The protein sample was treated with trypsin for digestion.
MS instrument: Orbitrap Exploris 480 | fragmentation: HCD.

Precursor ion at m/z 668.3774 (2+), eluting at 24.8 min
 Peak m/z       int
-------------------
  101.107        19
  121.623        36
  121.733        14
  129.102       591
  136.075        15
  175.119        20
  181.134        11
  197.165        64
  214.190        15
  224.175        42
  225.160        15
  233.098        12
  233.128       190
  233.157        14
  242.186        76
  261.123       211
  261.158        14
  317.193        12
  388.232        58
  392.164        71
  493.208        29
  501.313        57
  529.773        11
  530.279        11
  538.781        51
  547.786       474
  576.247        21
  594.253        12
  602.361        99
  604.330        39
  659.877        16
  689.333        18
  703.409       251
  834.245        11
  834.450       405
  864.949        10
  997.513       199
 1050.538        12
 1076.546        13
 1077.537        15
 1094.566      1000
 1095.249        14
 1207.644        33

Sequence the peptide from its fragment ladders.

A neutral mass of 1334.740 Da follows from the precursor at m/z 668.3774 with charge 2+.

For the y series, read from the C-terminus and start from water plus a proton (19.018):
y1 175.119: +156.101 = R
y3 317.193: +142.074 = a gap consistent with A + A
y4 388.232: +71.039 = A
y5 501.313: +113.081 = L/I
y6 602.361: +101.048 = T
y7 703.409: +101.048 = T
y8 834.450: +131.041 = M
y9 997.513: +163.063 = Y
y10 1094.566: +97.053 = P
y11 1207.644: +113.078 = L/I
From the final y ion to the full peptide (MH+): 128.10 = K

Putting the steps together: KLPYMTTLA<gap 142.074>R. This is not a full sequence. L = Leu or Ile.

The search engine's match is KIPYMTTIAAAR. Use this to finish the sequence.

142.074 = AA (calculated 142.074)
Whole peptide: calculated 1334.738 Da, measured 1334.740.

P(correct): 0.99
Ion assignments:
1094.566,y_10
547.786,y_10²⁺
834.450,y_8
703.409,y_7
261.123,internal PY
997.513,y_9
233.128,internal PY-CO
602.361,y_6
242.186,b_2
392.164,internal PYM
388.232,y_4
501.313,y_5
538.781,y_10-H2O²⁺
224.175,b_2-H2O
604.330,y_11²⁺
1207.644,y_11
493.208,internal PYMT
175.119,y_1
101.107,a_1
214.190,a_2
136.075,Y immonium
225.160,b_2-NH3
1077.537,y_10-NH3
1076.546,y_10-H2O
317.193,y_3